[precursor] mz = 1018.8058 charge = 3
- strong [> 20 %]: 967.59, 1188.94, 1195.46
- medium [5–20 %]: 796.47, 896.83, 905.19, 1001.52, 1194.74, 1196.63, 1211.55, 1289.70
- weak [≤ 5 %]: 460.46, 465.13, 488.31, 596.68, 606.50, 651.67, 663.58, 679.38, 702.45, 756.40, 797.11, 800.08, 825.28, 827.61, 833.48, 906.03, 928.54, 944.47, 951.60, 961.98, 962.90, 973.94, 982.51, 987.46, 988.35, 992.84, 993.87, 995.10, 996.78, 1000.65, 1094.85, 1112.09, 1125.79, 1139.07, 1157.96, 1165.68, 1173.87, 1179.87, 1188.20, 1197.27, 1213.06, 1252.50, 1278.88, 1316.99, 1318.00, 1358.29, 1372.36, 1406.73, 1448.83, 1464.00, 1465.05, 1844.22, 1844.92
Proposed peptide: GLP[Oxidation]GPP[Oxidation]GAPGP[Oxidation]QGFQGPPGEPGEP[Oxidation]GGSGPMGPR
Reliability: 10%
Other candidates: GLP[Oxidation]GPP[Oxidation]GAP[Oxidation]GPQGFQGPPGEPGEPGGSGP[Oxidation]MGPR - 10%; GLPGPP[Oxidation]GAP[Oxidation]GP[Oxidation]QGFQGPPGEPGEPGGSGP[Oxidation]MGPR - 5%; anything else - 75%
The fragments leave the site open.
Peaks accounted for, taking the likeliest candidate: 1211.55 (y13), 606.50 (y13++), 796.47 (y17++), 1188.94 (y25++), 679.38 (b8), 833.48 (b10), 1406.73 (b15), 1194.74 (y13-NH3)

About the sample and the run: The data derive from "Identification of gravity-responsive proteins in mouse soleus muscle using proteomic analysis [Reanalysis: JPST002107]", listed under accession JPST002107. The sample originates from Mus musculus. Proteomic study of mouse soleus muscle under altered gravity (spaceflight, hypergravity and hindlimb unloading) to find gravity-responsive proteins linked to muscle and bone loss. Muscles from male C57BL/6J mice were analysed against matched controls, and soluble and insoluble protein fractions appear to have been measured separately. Conditions of this sample: strain: C57BL/6J; material: soleus muscle; treatment: hypergravity. Protein digestion was performed with trypsin. MS/MS acquired on LTQ Orbitrap Elite. Low-resolution MS/MS; allow 0.5 m/z on fragment masses.